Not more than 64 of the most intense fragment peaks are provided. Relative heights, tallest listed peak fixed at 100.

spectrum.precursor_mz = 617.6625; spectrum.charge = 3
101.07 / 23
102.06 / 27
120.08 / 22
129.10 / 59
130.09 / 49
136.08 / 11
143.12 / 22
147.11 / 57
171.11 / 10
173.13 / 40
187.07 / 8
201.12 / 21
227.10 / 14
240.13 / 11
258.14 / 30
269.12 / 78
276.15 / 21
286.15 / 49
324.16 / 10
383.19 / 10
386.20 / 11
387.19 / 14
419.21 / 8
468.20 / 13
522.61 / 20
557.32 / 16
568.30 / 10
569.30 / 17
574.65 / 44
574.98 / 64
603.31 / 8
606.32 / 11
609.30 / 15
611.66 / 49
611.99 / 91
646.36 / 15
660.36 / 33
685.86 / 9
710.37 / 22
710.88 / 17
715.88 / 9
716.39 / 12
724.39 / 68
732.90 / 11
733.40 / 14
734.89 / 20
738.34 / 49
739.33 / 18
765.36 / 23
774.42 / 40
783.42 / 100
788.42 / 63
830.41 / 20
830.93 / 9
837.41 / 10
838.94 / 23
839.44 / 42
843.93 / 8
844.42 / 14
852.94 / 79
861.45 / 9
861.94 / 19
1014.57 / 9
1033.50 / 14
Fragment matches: 147.11 = y1 +K, 276.15 = y2 +E, 603.31 = y5 +AQQ, 716.39 = y6 +L, 1014.57 = y9 +AAR, 557.32 = y10++ +V, 734.89 = y13++ +PEE, 783.42 = y14++ +P, 522.61 = y14+++, 574.65 = y15+++ +R, 286.15 = b2 +ER, 609.30 = b5 +PPE, 738.34 = b6 +E, 837.41 = b7 +V, 419.21 = b7++, 568.30 = b10++ +AAR, 660.36 = b12++ +LA, 724.39 = b13++ +Q, 788.42 = b14++ +Q, 852.94 = b15++ +E, 129.10 = y1-H2O, 130.09 = y1-NH3, 258.14 = y2-H2O, 386.20 = y3-H2O, 387.19 = y3-NH3, 774.42 = y14-H2O++, 269.12 = b2-NH3, 843.93 = b15-H2O++, 844.42 = b15-NH3++, 102.06 = a1, 611.66 = precursor-H2O+++, 611.99 = precursor-NH3+++, 143.12 = int(VA-CO), 171.11 = int(VA), 227.10 = int(PE), 324.16 = int(PPE), 101.07 = imm. Q, 574.98 = y15+++ isotope
Likeliest peptide: ERPPEEVAARLAQQEK - 0.99
Modifications: none
Molecular formula: C78H131N25O27
Precursor mass error: +0.6 ppm
Explained intensity: 75%
Cleavages seen: 12 of 15
From protein: MICOS complex subunit MIC60 (IMMT, Q16891)
Protein positions: 196-211
Observed mass: 1849.966 Da

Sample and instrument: The sample was sourced from Homo sapiens. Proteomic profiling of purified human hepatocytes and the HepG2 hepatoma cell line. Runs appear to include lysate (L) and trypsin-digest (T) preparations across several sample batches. Sample conditions: method: Q Exactive, LC-MS/MS. Proteolysis was carried out with trypsin. MS2 fragmentation method: HCD.